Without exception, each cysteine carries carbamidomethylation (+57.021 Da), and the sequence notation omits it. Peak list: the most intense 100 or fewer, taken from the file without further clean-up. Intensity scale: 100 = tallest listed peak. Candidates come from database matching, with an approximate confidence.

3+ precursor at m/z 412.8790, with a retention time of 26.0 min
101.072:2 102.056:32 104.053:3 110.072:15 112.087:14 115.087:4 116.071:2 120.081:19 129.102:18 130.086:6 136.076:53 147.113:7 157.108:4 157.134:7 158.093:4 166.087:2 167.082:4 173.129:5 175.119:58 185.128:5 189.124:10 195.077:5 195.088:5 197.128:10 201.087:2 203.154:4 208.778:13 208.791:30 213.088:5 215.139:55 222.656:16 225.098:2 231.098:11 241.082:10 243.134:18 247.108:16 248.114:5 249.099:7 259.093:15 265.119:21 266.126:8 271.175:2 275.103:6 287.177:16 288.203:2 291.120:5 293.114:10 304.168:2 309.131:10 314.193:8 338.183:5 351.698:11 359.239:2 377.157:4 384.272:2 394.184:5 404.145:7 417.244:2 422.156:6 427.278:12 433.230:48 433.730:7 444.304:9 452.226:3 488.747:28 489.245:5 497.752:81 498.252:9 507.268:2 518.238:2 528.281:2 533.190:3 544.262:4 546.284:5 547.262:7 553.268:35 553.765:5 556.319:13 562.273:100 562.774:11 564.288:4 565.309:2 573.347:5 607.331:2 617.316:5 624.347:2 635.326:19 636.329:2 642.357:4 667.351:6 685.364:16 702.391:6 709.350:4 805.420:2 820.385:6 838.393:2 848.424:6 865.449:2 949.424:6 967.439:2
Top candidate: LEEYEEIRR
Probability: 99%
Modifications: none | Formula: C53H85N15O19 | Theoretical neutral mass: 1235.6146 Da | Bond coverage: 7 of 8 | Residues whose order the peaks leave open: I7-R8
Annotated peaks: 175.119 [y1], 444.304 [y3], 222.656 [y3^2+], 573.347 [y4], 287.177 [y4^2+], 702.391 [y5], 351.698 [y5^2+], 865.449 [y6], 433.230 [y6^2+], 497.752 [y7^2+], 562.273 [y8^2+], 243.134 [b2], 157.108 [y1-18], 158.093 [y1-17], 314.193 [y2-17], 427.278 [y3-17], 556.319 [y4-17], 685.364 [y5-17], 848.424 [y6-17], 488.747 [y7-18^2+], 553.268 [y8-18^2+], 215.139 [a2], 231.098 [EE-28 internal], 241.082 [EE-18 internal], 259.093 [EE internal], 265.119 [EY-28 internal], 275.103 [EY-18 internal], 293.114 [EY internal], 404.145 [EEY-18 internal], 422.156 [EEY internal], 528.281 [EEIR internal], 102.056 [imm. E], 112.087 [imm. R-17], 136.076 [imm. Y], 433.730 [y6^2+ 13C], 489.245 [y7-18^2+ 13C], 498.252 [y7^2+ 13C], 553.765 [y8-18^2+ 13C], 562.774 [y8^2+ 13C]

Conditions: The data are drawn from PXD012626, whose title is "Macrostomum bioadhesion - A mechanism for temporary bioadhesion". Species of origin: Macrostomum lignano. Sample conditions: strain: DV1; material: tail tissue; extract: deglycosylated. The peptides result from digestion with trypsin. Acquired on Q Exactive with HCD.